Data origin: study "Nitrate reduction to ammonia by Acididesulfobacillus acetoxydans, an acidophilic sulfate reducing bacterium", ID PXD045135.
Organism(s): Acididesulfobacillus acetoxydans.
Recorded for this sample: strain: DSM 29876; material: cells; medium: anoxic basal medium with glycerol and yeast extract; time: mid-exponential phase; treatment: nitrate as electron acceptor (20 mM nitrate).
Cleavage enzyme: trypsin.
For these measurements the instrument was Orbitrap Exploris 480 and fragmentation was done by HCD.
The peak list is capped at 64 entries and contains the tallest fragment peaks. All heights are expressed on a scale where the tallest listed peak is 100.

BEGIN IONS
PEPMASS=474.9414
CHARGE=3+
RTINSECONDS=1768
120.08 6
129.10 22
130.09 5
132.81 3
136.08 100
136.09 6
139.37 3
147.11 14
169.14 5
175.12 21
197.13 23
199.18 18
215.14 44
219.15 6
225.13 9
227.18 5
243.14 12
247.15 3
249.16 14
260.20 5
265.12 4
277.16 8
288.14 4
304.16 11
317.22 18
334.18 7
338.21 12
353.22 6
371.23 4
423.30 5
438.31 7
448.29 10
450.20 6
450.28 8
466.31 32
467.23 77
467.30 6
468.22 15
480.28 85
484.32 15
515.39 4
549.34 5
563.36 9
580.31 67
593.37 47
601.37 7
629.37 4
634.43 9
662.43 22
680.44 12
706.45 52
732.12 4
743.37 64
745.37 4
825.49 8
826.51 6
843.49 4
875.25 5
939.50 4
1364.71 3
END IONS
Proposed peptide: ELKLPVYLYER, 99%
PTMs: none
Elemental formula: C68H107N15O18
Precursor error: +7.4 ppm
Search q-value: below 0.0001
Species: Acididesulfobacillus acetoxydans
Order not fixed by the main ion series: E1-L2, P5-V6
Assignments:
136.08,Y immonium
467.23,y3
580.31,y4
743.37,y5
215.14,a2
466.31,b4-H2O
197.13,internal PV
662.43,b6-H2O
175.12,y1
484.32,b4
249.16,internal YL-CO
680.44,b6
243.14,b2
304.16,y2
563.36,b5-H2O
225.13,b2-H2O
825.49,b7-H2O
277.16,internal YL
438.31,internal KLPV
450.20,y3-NH3
353.22,b3-H2O
169.14,internal PV-CO
371.23,b3
939.50,y7
843.49,b7
Looks chimeric with: ELLIYGLK [z=2] - y1 147.11, y2 260.20, y3 317.22, y4 480.28, y5 593.37, y6 706.45